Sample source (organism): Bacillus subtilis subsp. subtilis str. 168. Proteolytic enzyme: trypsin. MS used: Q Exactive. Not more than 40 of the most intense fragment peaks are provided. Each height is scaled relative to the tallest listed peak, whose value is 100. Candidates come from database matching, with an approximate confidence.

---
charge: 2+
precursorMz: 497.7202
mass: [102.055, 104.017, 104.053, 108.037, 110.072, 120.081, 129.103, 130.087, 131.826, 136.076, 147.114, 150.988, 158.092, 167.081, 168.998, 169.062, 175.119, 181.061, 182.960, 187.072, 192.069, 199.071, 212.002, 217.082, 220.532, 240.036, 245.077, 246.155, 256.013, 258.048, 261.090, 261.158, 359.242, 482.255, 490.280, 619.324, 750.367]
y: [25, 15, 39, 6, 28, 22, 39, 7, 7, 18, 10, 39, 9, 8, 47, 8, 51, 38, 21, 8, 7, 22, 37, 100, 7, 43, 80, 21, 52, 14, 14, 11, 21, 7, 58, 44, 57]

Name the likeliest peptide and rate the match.
DEMEMIAR
Estimated probability: 99%

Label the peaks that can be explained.
ion	m/z
Imm-E	102.055
Imm-M	104.053
y1-NH3	158.092
y1	175.119
a2	217.082
b2	245.077
y2	246.155
internal EM	261.090
y3	359.242
y4	490.280
y5	619.324
y6	750.367

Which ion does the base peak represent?
The signal at m/z 217.082 is annotated a2: the first 2 residues (DE), charge 1+, minus CO.

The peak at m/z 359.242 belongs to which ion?
Peak m/z 359.242 -> y3: the last 3 residues (IAR), charge 1+.